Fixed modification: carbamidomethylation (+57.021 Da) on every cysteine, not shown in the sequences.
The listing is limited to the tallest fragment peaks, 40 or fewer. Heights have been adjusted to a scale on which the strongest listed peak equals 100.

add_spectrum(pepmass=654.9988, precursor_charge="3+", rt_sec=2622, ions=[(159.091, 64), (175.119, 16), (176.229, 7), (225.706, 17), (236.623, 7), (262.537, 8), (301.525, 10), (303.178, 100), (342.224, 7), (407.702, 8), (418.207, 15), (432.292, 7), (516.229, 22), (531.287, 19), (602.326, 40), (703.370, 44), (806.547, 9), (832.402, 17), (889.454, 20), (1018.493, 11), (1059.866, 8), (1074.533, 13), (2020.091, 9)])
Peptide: STKPTTTDLEWTALDQR - 0.99
Modified residues: none
Chemical formula: C84H135N23O31
Calculated mass: 1961.9694 Da
Precursor mass error: +2.6 ppm
Intensity explained: 81%
Bond coverage: 9 of 16
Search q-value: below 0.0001
Species: Streptomyces peucetius
Precursor neutral mass: 1961.975 Da
Order not fixed by the main ion series: S1-D8
Peak labels: y2 (303.178) | W immonium (159.091) | y6 (703.370) | y5 (602.326) | int(PTTTD) (516.229) | y7 (889.454) | y4 (531.287) | b8 (832.402) | y1 (175.119) | y3 (418.207) | b10 (1074.533) | y8 (1018.493) | b8-H2O(2+) (407.702)

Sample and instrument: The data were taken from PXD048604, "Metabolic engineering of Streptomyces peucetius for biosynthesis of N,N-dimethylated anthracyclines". Sample from Streptomyces peucetius subsp. caesius. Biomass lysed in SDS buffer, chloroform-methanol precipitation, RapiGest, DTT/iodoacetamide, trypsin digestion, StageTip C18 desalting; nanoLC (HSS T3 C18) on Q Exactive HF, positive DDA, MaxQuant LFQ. Enzyme: trypsin. Mass spectrometer: Q Exactive HF. Fragmentation method: HCD.